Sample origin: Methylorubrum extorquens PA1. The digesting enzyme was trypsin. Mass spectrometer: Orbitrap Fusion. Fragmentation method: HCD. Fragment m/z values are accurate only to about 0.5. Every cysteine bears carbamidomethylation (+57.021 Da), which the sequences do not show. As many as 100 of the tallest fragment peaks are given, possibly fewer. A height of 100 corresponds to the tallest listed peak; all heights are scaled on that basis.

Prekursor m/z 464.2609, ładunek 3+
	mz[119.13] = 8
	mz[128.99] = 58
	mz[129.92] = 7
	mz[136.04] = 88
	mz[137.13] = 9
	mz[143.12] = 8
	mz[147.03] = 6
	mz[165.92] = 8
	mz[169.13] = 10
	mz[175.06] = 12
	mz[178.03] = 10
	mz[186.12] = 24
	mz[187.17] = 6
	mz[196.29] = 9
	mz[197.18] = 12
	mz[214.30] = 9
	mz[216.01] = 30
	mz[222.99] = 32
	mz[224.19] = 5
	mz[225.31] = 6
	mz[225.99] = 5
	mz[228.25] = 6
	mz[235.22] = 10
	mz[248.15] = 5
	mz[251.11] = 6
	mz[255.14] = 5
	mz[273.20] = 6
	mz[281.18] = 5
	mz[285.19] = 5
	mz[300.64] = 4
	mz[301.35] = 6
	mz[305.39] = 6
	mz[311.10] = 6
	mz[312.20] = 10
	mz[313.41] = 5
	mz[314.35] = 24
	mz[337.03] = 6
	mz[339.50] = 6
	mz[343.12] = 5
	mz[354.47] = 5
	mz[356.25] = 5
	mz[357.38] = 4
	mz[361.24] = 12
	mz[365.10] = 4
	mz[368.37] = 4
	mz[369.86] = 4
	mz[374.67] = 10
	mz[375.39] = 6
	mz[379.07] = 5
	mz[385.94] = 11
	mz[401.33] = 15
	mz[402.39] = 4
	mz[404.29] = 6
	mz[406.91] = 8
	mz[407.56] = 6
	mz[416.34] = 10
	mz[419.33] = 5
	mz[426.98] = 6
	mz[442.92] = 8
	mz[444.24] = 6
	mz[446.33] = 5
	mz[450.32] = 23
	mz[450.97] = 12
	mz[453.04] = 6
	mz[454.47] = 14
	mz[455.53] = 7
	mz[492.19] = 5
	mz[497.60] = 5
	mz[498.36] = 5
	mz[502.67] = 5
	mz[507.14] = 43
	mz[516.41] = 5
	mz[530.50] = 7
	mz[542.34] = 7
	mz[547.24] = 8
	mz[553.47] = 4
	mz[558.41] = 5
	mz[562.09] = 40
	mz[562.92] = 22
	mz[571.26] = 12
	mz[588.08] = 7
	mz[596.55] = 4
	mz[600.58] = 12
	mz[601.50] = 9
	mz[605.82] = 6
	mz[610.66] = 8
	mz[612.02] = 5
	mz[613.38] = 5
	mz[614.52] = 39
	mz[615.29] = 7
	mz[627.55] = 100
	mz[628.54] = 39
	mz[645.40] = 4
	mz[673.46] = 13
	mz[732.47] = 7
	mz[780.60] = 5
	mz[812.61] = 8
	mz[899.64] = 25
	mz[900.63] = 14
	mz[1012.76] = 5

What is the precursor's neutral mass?
1389.761 Da, i.e. (m/z − 1.00728) × 3.

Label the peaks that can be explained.
175.06 -> y1 +R; 401.33 -> y3 +LI; 530.50 -> y4 +E; 627.55 -> y5 +P; 314.35 -> y5^2; 812.61 -> y7 +GK; 406.91 -> y7^2; 899.64 -> y8 +S; 450.32 -> y8^2; 1012.76 -> y9 +L; 507.14 -> y9^2; 571.26 -> y10^2 +Q; 614.52 -> y11^2 +S; 251.11 -> b2 +YS; 492.19 -> b4 +QL; 361.24 -> b3-18; 222.99 -> a2; 136.04 -> imm Y; 402.39 -> y3 isotope; 628.54 -> y5 isotope; 900.63 -> y8 isotope

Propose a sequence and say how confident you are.
YSQLSGKPELIR
Estimated probability: 0.99

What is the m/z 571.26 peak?
m/z: 571.26 | Ion: y10^2 | Description: the last 10 residues (QLSGKPELIR), charge 2+

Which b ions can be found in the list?
b2 and b4.